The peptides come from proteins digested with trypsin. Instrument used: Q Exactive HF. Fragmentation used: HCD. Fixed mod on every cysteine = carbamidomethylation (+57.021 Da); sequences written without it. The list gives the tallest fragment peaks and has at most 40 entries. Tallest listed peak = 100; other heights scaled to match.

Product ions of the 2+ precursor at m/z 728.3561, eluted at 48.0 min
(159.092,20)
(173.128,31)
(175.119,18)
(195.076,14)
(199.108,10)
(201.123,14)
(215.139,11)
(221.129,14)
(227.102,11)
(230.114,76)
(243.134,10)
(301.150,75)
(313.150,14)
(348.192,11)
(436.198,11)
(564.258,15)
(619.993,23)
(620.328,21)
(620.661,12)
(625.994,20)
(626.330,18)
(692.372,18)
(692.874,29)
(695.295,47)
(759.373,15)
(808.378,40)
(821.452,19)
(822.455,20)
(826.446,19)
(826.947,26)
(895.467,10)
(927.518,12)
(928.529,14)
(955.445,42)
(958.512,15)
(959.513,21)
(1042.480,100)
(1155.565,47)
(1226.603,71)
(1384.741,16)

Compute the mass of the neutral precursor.
Computed: 1454.698 Da. Method: (m/z − 1.00728) × 2.

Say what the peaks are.
175.119: y1+ +R
436.198: y3+ +CT
564.258: y4+ +Q
695.295: y5+ +M
808.378: y6+ +I
955.445: y7+ +F
1042.480: y8+ +S
1155.565: y9+ +L
1226.603: y10+ +A
230.114: b2+ +TQ
301.150: b3+ +A
173.128: internal LS-CO
201.123: internal LS
348.192: internal LSF

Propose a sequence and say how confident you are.
TQALSFIMQCTR
Estimated confidence: 0.99